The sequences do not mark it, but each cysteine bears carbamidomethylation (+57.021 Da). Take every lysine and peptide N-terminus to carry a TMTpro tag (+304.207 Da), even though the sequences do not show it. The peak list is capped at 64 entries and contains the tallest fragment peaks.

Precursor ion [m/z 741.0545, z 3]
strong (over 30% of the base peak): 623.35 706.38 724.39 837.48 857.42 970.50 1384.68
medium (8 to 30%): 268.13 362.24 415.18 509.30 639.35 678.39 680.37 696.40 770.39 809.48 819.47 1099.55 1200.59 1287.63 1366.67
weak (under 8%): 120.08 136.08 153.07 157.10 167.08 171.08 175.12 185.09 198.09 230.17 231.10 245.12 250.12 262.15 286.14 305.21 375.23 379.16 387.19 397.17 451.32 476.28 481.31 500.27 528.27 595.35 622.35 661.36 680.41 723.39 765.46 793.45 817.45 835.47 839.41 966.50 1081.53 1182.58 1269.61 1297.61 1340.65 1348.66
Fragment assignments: y1 (175.12), y2 (262.15), y3 (375.23), y4 (476.28), y5 (639.35), y6 (770.39), y7 (857.42), y8 (970.50), y9 (1099.55), y10 (1200.59), y11 (1287.63), y12 (1384.68), b1 (362.24), b2 (509.30), b3 (623.35), b4 (724.39), b5 (837.48), y2-NH3 (245.12), y7-H2O (839.41), y9-H2O (1081.53), y10-H2O (1182.58), y11-H2O (1269.61), y12-H2O (1366.67), b4-H2O (706.38), b5-H2O (819.47), a2 (481.31), a3 (595.35), a4 (696.40), a5 (809.48), int PS-CO (157.10), int PS-H2O (167.08), int PS (185.09), int TE (231.10), int PST-H2O (268.13), int PST (286.14), int PSTE (415.18), int PSTEI (528.27), F immonium (120.08), Y immonium (136.08), cleaved tag (305.21)
Call: GFNTLPSTEISMYTLSR
Probability correct: 0.99
Also possible: nothing close
PTMs: only the fixed ones
Theoretical neutral mass: 2220.1421 Da
Precursor mass error: -0.2 ppm

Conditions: The sample was sourced from Rattus norvegicus. Conditions of this sample: material: hippocampus; time: young adult (8 weeks old at start); tmt mix: ethanol gavage and water gavage rats; fraction: 9. Cleavage enzyme: trypsin. MS instrument: Q Exactive HF.